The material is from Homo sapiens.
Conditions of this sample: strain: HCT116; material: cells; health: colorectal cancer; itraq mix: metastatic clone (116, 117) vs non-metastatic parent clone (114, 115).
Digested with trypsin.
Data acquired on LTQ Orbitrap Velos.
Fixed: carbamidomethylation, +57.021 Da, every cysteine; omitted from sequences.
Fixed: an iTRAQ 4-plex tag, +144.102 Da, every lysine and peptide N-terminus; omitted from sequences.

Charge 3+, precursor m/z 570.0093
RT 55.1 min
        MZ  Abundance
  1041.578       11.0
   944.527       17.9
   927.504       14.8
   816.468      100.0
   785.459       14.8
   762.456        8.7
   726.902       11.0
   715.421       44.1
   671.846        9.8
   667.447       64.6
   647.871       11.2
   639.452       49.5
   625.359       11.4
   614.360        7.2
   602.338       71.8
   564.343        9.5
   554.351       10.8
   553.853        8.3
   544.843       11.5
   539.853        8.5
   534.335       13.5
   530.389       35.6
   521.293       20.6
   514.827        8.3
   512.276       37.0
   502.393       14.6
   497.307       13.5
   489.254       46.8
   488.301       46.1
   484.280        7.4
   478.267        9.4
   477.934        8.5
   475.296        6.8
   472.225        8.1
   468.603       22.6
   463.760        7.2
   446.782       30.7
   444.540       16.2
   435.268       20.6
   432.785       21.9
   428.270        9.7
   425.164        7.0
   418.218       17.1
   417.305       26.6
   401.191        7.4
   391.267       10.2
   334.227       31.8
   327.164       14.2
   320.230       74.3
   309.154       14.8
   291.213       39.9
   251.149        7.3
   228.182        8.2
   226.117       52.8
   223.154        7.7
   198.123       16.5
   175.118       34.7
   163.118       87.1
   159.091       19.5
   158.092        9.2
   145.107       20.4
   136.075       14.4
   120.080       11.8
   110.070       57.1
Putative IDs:
* KIHPQTIIAGWR (firm)
Modified residues: only the fixed ones; Elemental formula: C74[13C]6H130N22[15N]2O17; Monoisotopic mass: 1707.0188 Da; Error: -7.4 ppm; Explained intensity: 63%; Cleavages seen: 10 of 11; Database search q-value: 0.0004; Protein's organism: Homo sapiens; Order taken from the database: G10-W11
Annotation:
m/z 110.070: immonium H
m/z 158.092: y1-NH3
m/z 159.091: immonium W
m/z 175.118: y1
m/z 198.123: internal PQ-CO
m/z 223.154: internal IH-CO
m/z 226.117: internal PQ
m/z 251.149: internal IH
m/z 309.154: internal PQT-H2O
m/z 327.164: internal PQT
m/z 334.227: b3²⁺
m/z 401.191: y3-NH3
m/z 417.305: b1
m/z 418.218: y3
m/z 446.782: b5²⁺
m/z 463.760: y8-H2O²⁺
m/z 472.225: y4-NH3
m/z 488.301: b6-H2O²⁺
m/z 489.254: y4
m/z 497.307: b6²⁺
m/z 502.393: a2
m/z 521.293: y9²⁺
m/z 530.389: b2
m/z 544.843: b7-H2O²⁺
m/z 553.853: b7²⁺
m/z 554.351: b7²⁺ isotope
m/z 602.338: y5
m/z 639.452: a3
m/z 667.447: b3
m/z 715.421: y6
m/z 816.468: y7
m/z 927.504: y8-NH3
m/z 944.527: y8
m/z 1041.578: y9